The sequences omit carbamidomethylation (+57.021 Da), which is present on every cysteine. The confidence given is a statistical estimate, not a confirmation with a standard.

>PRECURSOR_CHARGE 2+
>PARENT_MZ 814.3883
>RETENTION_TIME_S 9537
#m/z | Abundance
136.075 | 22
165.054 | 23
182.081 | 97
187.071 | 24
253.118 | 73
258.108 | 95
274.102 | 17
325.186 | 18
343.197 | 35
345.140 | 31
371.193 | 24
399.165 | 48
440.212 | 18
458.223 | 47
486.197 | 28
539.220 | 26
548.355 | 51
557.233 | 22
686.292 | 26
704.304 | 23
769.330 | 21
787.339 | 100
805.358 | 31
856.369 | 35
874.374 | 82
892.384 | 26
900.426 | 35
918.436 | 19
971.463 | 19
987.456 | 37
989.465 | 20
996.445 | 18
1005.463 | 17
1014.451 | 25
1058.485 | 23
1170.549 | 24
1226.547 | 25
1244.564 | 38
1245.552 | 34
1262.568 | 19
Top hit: ADAISPWDGTFTIAY - 99%
Calculated mass: 1626.7566 Da | Precursor mass error: +3.4 ppm | Order not shown by the fragments: A1-D2, P6-T10, F11-T12
Fragment ions: y1 at 182.08; y2 at 253.12; y10 at 1170.55; b2 at 187.07; b3 at 258.11; b4 at 371.19; b5 at 458.22; b10 at 1014.45; b12 at 1262.57; b5-H2O at 440.21; b10-H2O at 996.45; b12-H2O at 1244.56; a4 at 343.20; int(DGT) at 274.10; int(PWD) at 399.17; int(SPWD) at 486.20; int(PWDGT) at 557.23; int(PWDGTF) at 704.30; Imm-Y at 136.08

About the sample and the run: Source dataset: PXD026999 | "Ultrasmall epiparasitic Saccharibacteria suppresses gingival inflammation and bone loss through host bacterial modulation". The sample analysed here came from Schaalia odontolytica. Conditions of this sample: material: cell wall; medium: brain heart infusion (BHI) broth; time: 24 h growth; extract: mutanolysin-released cell wall proteins. Enzyme: trypsin. These spectra were measured on Orbitrap Fusion.